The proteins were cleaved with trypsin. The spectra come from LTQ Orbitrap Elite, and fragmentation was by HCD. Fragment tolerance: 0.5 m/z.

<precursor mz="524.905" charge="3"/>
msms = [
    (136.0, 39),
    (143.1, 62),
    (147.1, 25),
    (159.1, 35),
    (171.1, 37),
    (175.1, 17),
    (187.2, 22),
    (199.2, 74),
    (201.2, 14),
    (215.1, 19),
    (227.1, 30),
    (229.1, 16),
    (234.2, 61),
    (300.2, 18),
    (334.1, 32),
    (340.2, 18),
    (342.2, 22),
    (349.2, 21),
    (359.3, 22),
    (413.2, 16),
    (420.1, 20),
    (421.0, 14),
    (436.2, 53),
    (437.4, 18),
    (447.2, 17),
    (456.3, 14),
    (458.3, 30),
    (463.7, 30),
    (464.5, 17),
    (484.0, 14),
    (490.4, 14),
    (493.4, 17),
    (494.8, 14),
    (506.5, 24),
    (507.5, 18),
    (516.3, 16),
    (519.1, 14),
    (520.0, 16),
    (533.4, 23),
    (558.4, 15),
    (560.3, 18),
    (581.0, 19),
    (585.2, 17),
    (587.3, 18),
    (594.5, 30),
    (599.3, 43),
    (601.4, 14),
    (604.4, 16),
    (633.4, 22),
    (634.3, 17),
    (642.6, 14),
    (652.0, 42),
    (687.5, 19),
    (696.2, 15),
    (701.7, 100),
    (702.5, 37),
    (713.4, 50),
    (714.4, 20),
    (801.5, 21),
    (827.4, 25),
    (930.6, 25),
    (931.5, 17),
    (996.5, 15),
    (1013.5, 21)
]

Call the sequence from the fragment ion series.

The precursor is at m/z 524.905, its charge is 3+, and its neutral mass is 1571.693 Da.

y series, C-terminal end first, starting from the mass of water plus a proton (19.018):
y1 147.1: +128.1 = K/Q
y2 234.2: +87.1 = S
y3 349.2: +115.0 = D
y4 436.2: +87.0 = S
y5 599.3: +163.1 = Y
y6 713.4: +114.1 = N
y7 827.4: +114.0 = N
y8 1013.5: +186.1 = W
What remains between the final y ion and the whole peptide (MH+)? 559.2 = a stretch that the mass alone does not identify

The b ladder begins at 1.007 (a proton) and is read from the N-terminus:
b2 227.1: +226.1 = a gap, perhaps E + P, or L/I + L/I
b3 342.2: +115.1 = D
b4 413.2: +71.0 = A
b5 560.3: +147.1 = possibly F, or M(+15.99)

That gives <gap 226.1>DA<gap 147.1>WNNYSDS(K/Q); these steps do not settle the rest.

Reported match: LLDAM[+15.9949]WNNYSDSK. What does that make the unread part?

226.1 = LL (calculated 226.168)
147.1 = M[+15.9949] (calculated 147.035)
Total: 1571.693 Da calculated, 1571.693 Da from the precursor.

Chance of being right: 99%
Explained peaks:
199.2: a2
234.2: y2
436.2: y4
713.4: y6
599.3: y5
136.0: immonium Y
159.1: immonium W
227.1: b2
147.1: y1
827.4: y7
342.2: b3
349.2: y3
1013.5: y8
714.4: y6 13C
581.0: y9²⁺
560.3: b5
437.4: y4 13C
300.2: y5²⁺
175.1: y3²⁺
413.2: b4
996.5: y8-NH3
519.1: precursor-H2O³⁺